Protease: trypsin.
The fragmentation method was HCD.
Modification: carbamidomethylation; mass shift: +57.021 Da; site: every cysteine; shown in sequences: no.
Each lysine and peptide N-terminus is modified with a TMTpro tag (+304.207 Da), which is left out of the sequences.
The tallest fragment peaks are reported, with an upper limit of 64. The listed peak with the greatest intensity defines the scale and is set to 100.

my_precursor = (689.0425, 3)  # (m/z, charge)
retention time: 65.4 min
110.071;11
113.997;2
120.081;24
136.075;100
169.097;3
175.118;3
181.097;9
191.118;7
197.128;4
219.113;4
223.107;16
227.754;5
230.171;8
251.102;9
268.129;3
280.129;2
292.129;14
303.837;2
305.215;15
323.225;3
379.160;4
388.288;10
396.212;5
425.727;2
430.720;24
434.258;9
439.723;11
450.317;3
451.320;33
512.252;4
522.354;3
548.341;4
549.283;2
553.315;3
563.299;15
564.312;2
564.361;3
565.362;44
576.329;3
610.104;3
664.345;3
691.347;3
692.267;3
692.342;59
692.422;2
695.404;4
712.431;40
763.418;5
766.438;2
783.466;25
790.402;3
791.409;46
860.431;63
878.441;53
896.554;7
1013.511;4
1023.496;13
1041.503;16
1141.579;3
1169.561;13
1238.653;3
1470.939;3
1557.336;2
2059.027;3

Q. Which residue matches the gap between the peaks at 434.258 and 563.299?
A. The distance between the peaks is 129.041, which fits the residue mass of glutamate (E), 129.043.

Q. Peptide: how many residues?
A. Residue count: 12.

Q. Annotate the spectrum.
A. 451.320 is y1 +K, 565.362 is y2 +N, 712.431 is y3 +F, 783.466 is y4 +A, 896.554 is y5 +L, 434.258 is b1 +E, 563.299 is b2 +E, 692.342 is b3 +E, 791.409 is b4 +V, 878.441 is b5 +S, 1041.503 is b6 +Y, 1169.561 is b7 +Q, 548.341 is y2-NH3, 695.404 is y3-NH3, 766.438 is y4-NH3, 860.431 is b5-H2O, 1023.496 is b6-H2O, 664.345 is a3, 763.418 is a4, 1013.511 is a6, 191.118 is int(AF-CO), 219.113 is int(AF), 223.107 is int(SY-CO), 251.102 is int(SY), 292.129 is int(YQ), 379.160 is int(SYQ), 120.081 is immonium F, 136.075 is immonium Y, 305.215 is intact tag

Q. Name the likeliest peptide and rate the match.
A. {"EEEVSYQLAFNK": "near certain"}

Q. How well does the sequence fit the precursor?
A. Against the calculated m/z of 689.0414, the error is +1.6 ppm.

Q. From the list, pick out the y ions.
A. y1, y2, y3, y4 and y5.

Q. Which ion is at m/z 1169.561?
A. m/z 1169.561 represents b7, namely the first 7 residues (EEEVSYQ), charge 1+.

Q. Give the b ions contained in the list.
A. b1, b2, b3, b4, b5, b6 and b7.